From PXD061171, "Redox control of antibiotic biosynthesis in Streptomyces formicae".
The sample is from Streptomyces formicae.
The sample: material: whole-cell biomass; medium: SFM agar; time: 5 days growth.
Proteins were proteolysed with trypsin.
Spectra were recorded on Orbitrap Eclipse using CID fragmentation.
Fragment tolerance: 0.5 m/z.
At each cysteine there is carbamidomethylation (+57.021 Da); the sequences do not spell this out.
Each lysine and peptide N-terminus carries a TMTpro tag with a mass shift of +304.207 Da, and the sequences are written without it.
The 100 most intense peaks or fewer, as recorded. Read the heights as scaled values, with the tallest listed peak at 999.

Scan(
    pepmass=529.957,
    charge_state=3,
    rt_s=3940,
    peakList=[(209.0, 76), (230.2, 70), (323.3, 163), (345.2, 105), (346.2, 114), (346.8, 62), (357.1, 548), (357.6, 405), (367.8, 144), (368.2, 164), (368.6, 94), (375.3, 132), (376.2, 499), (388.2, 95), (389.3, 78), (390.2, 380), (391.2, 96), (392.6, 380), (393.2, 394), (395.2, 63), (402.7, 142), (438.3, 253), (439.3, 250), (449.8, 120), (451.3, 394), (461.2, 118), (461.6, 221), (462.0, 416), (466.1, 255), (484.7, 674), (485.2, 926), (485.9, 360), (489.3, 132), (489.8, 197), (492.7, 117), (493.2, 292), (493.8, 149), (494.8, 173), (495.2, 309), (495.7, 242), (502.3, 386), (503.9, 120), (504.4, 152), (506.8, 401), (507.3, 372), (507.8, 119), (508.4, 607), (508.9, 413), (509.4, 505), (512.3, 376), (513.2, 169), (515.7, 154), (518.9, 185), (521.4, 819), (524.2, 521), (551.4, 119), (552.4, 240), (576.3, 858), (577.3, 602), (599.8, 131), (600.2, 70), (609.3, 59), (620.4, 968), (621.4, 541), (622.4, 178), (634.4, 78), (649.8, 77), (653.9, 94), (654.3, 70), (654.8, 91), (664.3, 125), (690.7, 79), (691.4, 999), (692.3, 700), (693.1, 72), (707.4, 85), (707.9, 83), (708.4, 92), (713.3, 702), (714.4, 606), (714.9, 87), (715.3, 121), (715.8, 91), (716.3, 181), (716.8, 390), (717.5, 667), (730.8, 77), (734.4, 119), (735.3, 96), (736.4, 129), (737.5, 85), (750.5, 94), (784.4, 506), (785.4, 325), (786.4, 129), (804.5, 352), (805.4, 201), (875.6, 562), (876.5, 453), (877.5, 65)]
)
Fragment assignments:
y3: 390.2
y4: 576.3
y5: 713.3
y5 2+: 357.1
y6: 784.4
y6 2+: 393.2
y8 2+: 485.2
b3: 620.4
b4: 691.4
b5: 804.5
b5 2+: 402.7
b6: 875.6
b6 2+: 438.3
b7 2+: 506.8
b8 2+: 599.8
b9 2+: 664.3
b10 2+: 707.4
a1: 376.2
prec-H2O 3+: 524.2
y3 iso1: 391.2
y6 iso1: 785.4
b5 iso1: 805.4
First choice: VTDAIAHWQSR
Confidence: 0.99
Molecular formula: C64[13C]7H111N19[15N]2O20; Monoisotopic mass: 1586.8490 Da; Backbone bonds with an ion: 8 of 10; Protein: Putative sialidase (KY5_7050c, A0A291QKH3); Taxon: Streptomyces formicae; Measured neutral mass: 1586.849 Da; Residues the ladder does not order: V1-D3